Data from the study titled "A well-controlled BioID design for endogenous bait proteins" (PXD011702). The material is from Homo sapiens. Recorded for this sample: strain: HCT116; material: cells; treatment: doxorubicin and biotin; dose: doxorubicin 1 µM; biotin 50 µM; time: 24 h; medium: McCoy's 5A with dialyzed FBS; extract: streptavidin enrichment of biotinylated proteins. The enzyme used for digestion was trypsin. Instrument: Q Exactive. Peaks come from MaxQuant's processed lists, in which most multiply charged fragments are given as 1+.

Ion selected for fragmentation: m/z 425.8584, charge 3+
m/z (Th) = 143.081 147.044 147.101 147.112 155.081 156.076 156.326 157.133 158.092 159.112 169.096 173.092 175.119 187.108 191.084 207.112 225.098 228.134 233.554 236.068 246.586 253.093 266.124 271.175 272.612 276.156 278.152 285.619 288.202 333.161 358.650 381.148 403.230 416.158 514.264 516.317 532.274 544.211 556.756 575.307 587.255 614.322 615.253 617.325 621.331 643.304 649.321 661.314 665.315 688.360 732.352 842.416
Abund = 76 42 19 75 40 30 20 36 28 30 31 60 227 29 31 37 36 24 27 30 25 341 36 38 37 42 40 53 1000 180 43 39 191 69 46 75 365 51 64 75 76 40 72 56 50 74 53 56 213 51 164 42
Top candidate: YDHQAEEDLR
Est. probability: 0.99
Close rivals: none close
Modified residues: none
Chemical formula: C53H78N16O21
Theoretical neutral mass: 1274.5527 Da
Precursor error: +0.5 ppm
Backbone bonds with an ion: 9 of 9
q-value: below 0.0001
Measured neutral mass: 1274.553 Da
Order not shown by the fragments: none
Ion assignments: {"y1-NH3": 158.092, "y1": 175.119, "internal DH-CO": 225.098, "internal DH": 253.093, "internal HQ": 266.124, "y2-NH3": 271.175, "b4^2": 272.612, "y2": 288.202, "y8^3": 333.161, "y3": 403.230, "b3": 416.158, "y4-H2O": 514.264, "y4": 532.274, "b4": 544.211, "y9^2": 556.756, "a5": 587.255, "b5": 615.253, "y5-H2O": 643.304, "y5": 661.314, "y6": 732.352}